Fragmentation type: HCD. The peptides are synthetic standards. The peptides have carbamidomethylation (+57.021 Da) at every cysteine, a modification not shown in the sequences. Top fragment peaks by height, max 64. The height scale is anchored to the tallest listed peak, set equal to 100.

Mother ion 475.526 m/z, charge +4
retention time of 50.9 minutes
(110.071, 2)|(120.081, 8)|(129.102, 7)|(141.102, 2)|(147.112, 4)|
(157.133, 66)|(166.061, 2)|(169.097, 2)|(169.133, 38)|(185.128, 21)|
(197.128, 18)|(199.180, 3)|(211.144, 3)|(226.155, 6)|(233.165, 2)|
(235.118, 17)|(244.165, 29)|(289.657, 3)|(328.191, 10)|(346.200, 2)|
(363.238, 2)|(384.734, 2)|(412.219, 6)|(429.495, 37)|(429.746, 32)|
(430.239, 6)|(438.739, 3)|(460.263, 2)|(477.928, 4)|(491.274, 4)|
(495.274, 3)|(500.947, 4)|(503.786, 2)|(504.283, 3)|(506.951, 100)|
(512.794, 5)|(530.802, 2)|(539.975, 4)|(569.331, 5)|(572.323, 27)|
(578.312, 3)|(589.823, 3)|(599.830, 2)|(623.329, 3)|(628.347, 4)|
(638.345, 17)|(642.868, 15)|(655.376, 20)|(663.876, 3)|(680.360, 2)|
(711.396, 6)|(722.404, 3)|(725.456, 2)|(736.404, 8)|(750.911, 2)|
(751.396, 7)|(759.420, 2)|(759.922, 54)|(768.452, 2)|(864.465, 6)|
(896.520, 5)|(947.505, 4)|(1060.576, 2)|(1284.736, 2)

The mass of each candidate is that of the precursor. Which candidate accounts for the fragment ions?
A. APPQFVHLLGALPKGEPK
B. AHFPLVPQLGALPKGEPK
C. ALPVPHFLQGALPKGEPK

C, that is, ALPVPHFLQGALPKGEPK.

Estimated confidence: firm
Marked peaks: y1 147.11, y2 244.17, y6 655.38, y6^2+ 328.19, y7 768.45, y7^2+ 384.73, y9 896.52, y10^2+ 512.79, y11^2+ 569.33, y12 1284.74, y12^2+ 642.87, y13^2+ 711.40, y14^2+ 759.92, y14^3+ 506.95, y15^3+ 539.98, y16^3+ 572.32, y16^4+ 429.50, b2 185.13, b10^2+ 530.80, y1-18 129.10, y2-18 226.16, y4-18 412.22, y6-17 638.35, y10-18^2+ 503.79, y10-17^2+ 504.28, y14-18^2+ 750.91, b4-18 363.24, a2 157.13, PV-28 internal 169.13, PV internal 197.13, LP internal 211.14, PH internal 235.12, PHFL internal 495.27, PHFLQ internal 623.33, Imm-H 110.07, Imm-F 120.08, y16^4+ 13C 429.75